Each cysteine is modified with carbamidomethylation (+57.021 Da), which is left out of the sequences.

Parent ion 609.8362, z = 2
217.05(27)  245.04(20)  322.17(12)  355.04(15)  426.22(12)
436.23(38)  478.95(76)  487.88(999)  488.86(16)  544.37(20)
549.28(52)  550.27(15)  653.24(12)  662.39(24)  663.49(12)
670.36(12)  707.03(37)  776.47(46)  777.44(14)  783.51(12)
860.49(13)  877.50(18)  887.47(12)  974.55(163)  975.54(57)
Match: MLPTNLLNFR, very strong, 99%
Mods: none | Molecular formula: C55H91N15O14S | Theoretical neutral mass: 1217.6591 Da | Share of listed intensity explained: 89% | Backbone bonds with an ion: 6 of 9 | Neutral mass: 1217.658 Da | Order not shown by the fragments: M1-L2, P3-T4, F9-R10
Peaks accounted for: 322.17 y2 +FR | 436.23 y3 +N | 549.28 y4 +L | 662.39 y5 +L | 776.47 y6 +N | 974.55 y8 +PT | 487.88 y8++ | 670.36 b6 | 478.95 y8-H2O++ | 217.05 a2 | 550.27 y4 M+1 | 663.49 y5 M+1 | 777.44 y6 M+1 | 975.54 y8 M+1

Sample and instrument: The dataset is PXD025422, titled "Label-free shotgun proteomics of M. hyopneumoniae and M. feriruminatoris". The study's record names Mesomycoplasma hyopneumoniae 232 and Mycoplasma feriruminatoris. Proteolysis: trypsin. Note that the data were acquired on LTQ Orbitrap Velos with CID fragmentation. Fragment tolerance: 0.5 m/z.